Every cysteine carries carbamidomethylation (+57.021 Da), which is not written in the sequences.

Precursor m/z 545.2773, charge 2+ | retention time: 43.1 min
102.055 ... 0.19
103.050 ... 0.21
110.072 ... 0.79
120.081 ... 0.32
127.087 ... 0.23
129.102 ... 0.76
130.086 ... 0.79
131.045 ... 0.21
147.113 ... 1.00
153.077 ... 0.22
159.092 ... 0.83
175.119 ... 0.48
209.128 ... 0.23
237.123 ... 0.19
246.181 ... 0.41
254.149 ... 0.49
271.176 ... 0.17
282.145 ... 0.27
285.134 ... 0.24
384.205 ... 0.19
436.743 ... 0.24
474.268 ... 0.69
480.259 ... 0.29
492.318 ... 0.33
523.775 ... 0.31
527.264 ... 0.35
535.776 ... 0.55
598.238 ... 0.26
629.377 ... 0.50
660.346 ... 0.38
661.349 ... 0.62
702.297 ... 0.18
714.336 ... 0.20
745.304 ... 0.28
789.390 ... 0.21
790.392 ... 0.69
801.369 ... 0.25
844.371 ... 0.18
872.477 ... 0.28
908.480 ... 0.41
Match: (carb)-SSGWHFVVK (0.85)
PTMs: carbamylation on the N-terminus; Formula: C51H72N14O13; Precursor error: -0.3 ppm; Backbone bonds with an ion: 7 of 8; Protein: Complement component C7 (C7, P10643); Neutral mass: 1088.540 Da
Peak annotations:
147.113  y1
159.092  imm W
110.072  imm H
130.086  y1-NH3
129.102  y1-H2O
629.377  y5
246.181  y2
492.318  y4
120.081  imm F
480.259  y8^2+
745.304  b6
872.477  y7
598.238  b5
285.134  int(HF)
436.743  y7^2+
131.045  b1
103.050  a1
384.205  int(HFV)
844.371  b7

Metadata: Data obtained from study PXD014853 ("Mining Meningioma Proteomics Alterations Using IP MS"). Sample species: Homo sapiens. Interaction partners of Annexin A2 (ANXA2) were sought in meningioma brain tumor tissue by immunoprecipitation with an ANXA2-specific antibody followed by LC-MS/MS. This belongs to a larger proteomics study of meningioma grades versus non-tumor controls. Conditions of this sample: material: brain tumor tissue lysate; treatment: immunoprecipitation with anti-ANXA2 antibody; extract: ANXA2 immunoprecipitate, SDS-PAGE separated. Cleaved with trypsin. Measured on Q Exactive (HCD).